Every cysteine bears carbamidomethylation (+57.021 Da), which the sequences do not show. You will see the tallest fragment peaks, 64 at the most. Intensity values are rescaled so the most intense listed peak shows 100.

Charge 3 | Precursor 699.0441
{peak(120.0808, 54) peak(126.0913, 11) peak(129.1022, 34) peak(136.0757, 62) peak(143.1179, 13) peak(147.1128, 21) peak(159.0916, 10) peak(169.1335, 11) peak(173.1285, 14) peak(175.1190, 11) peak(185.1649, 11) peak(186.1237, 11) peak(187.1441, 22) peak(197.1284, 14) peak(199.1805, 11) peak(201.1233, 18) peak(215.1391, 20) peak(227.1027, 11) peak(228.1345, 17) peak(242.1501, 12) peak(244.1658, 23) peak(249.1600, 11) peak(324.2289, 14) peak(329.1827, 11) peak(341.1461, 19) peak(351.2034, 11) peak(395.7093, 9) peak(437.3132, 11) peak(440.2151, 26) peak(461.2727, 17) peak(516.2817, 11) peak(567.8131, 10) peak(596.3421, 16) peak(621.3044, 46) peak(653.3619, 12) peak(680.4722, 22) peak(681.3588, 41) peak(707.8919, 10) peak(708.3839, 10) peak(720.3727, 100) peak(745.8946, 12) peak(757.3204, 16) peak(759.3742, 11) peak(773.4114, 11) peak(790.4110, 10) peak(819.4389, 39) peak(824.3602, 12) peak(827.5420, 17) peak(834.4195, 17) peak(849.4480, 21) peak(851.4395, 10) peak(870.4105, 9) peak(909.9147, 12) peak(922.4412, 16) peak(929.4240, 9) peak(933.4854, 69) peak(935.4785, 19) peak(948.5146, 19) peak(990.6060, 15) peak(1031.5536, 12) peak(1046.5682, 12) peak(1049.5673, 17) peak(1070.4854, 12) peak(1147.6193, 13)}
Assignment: AGLPNEVPAVTLNVVCGSGLK (prob. 99%)
Mods: only the fixed ones
Precursor error: -1.8 ppm
Backbone bonds with an ion: 11 of 20
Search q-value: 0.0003
Precursor neutral mass: 2094.110 Da
Order taken from the database: A1-L3, P4-V7, P8-A9, G17-L20
Assignments: 129.1022 [y(1)-H2O]; 147.1128 [y(1)]; 242.1501 [b(3)]; 329.1827 [int TLN]; 341.1461 [int PNE]; 440.2151 [int PNEV]; 461.2727 [y(5)]; 596.3421 [int PAVTLN]; 621.3044 [y(6)]; 653.3619 [a(7)]; 681.3588 [b(7)]; 707.8919 [y(14)++]; 720.3727 [y(7)]; 819.4389 [y(8)]; 849.4480 [b(9)]; 933.4854 [y(9)]; 948.5146 [b(10)]; 1031.5536 [b(11)-H2O]; 1046.5682 [y(10)]; 1049.5673 [b(11)]; 1147.6193 [y(11)]

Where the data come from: Proteins extracted from anaerobic cultures, FASP trypsin digestion (30 kDa filters), desalted; 1 µg peptides on XSelect CSH C18 nanoLC, 90 min gradient, Orbitrap Fusion DDA, HCD MS2 at 30,000 resolution, 5 m/z isolation window. Recorded for this sample: organism: mouse cecal microbiota; treatment: 100% U-13C glucose labelling; medium: deoxygenated M9 medium with 0.3 g/L sodium thioglycolate; setting: anaerobic incubation. Protein cleavage by trypsin. Which instrument and fragmentation? Orbitrap Fusion Lumos and HCD.